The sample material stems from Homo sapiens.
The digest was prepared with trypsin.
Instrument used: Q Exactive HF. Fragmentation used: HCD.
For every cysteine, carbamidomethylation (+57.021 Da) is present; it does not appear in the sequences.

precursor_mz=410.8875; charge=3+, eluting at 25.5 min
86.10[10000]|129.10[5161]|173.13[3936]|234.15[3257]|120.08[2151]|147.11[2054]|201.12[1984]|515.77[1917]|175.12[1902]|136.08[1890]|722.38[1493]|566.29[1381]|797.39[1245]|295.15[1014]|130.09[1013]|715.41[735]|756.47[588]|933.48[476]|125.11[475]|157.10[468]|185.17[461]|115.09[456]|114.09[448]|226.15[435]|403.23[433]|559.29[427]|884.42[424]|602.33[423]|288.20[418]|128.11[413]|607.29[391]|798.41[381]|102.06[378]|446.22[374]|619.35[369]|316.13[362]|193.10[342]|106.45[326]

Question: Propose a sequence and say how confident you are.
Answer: LSPW[+31.9898]IRPDSK, 0.90

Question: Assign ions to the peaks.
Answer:
imm. L/I	86.10
y1-H2O	129.10
y1-NH3	130.09
y1	147.11
a2	173.13
b2	201.12
y2	234.15
internal-PW[+31.9898]	316.13
y8^2	515.77
y9^2	559.29
y5	602.33
y6	715.41
internal-PW[+31.9898]IRPD	797.39
y7	933.48

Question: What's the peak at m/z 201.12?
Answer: You are looking at b2 at m/z 201.12, which corresponds to the first 2 residues (LS), charge 1+.

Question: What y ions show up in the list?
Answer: y1, y2, y5, y6, y7, y8 and y9.